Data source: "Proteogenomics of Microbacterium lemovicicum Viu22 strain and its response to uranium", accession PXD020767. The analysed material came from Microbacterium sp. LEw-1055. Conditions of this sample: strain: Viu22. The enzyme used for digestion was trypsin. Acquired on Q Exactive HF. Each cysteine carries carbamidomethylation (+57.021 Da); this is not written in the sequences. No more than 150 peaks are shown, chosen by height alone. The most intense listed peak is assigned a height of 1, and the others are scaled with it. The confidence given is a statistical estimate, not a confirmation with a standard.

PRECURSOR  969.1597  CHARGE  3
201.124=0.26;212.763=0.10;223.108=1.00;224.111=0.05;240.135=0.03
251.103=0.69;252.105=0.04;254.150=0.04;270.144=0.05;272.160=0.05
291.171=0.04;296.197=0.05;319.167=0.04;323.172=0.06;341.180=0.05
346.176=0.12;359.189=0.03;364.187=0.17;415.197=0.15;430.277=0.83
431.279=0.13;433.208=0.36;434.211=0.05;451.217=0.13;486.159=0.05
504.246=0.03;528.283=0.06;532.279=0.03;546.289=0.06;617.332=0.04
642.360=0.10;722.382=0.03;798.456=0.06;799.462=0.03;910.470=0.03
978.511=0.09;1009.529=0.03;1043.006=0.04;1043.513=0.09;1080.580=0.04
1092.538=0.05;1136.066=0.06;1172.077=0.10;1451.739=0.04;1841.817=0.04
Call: SYLSLASVEGGMEIEELAVERPDALAR (0.90)
Modified residues: none | Monoisotopic mass: 2904.4539 Da | Share of listed intensity explained: 85% | Precursor neutral mass: 2904.457 Da | Stretches of unproven order: S1-Y2, L5-A6, E9-E20, P22-D23, A24-R27
Peaks accounted for: 223.11 a2; 430.28 y4; 251.10 b2; 433.21 b4-H2O; 201.12 int LS; 364.19 b3; 451.22 b4; 431.28 y4 13C; 346.18 b3-H2O; 1172.08 b22-H2O^2; 642.36 y6; 1043.51 y19^2 13C; 528.28 y5-NH3; 798.46 y7; 546.29 b5-H2O; 1136.07 y21^2; 272.16 int SLA; 434.21 b4-H2O 13C; 1092.54 y20^2; 224.11 a2 13C; 1043.01 y19^2; 617.33 b6-H2O; 1080.58 y10-NH3; 254.15 int SLA-H2O; 252.11 b2 13C; 1451.74 y13-NH3; 910.47 y8-NH3; 1009.53 y9-NH3; 799.46 y7 13C; 359.19 int SLAS